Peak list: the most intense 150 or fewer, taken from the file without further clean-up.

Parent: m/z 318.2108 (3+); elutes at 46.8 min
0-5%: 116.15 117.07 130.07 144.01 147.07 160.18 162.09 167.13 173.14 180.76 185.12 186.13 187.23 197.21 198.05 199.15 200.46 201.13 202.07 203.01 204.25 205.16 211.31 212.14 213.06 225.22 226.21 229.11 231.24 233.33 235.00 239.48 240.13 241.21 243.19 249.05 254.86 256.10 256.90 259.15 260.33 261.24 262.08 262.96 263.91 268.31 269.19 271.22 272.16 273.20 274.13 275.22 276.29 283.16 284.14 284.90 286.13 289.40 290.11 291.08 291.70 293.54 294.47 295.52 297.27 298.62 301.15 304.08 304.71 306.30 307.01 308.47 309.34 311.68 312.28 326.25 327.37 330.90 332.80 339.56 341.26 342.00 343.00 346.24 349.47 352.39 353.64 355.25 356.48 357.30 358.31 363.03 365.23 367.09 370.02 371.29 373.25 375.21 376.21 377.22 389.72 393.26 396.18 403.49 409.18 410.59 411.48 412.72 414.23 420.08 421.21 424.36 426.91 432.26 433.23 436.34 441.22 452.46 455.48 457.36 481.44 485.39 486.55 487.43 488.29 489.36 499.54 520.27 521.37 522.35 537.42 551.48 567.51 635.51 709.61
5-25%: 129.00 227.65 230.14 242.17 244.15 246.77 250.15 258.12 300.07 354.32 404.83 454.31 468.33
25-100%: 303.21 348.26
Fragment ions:
y2 244.15
y4 454.31
y4²⁺ 227.65
y5²⁺ 291.70
y6²⁺ 348.26
y7²⁺ 404.83
b2 258.12
b4²⁺ 250.15
y1-H2O 129.00
b2-H2O 240.13
a2 230.14
y4 M+1 455.48
Best hit: [Carbamidomethyl]-SLLKPLPK (prob. 0.80)

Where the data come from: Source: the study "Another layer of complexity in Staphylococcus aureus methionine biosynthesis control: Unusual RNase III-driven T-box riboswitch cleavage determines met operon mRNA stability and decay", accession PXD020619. Biological source: Staphylococcus aureus subsp. aureus str. Newman. Digestion was done with trypsin. Fragmentation technique: CID. Low-resolution MS/MS; allow 0.5 m/z on fragment masses.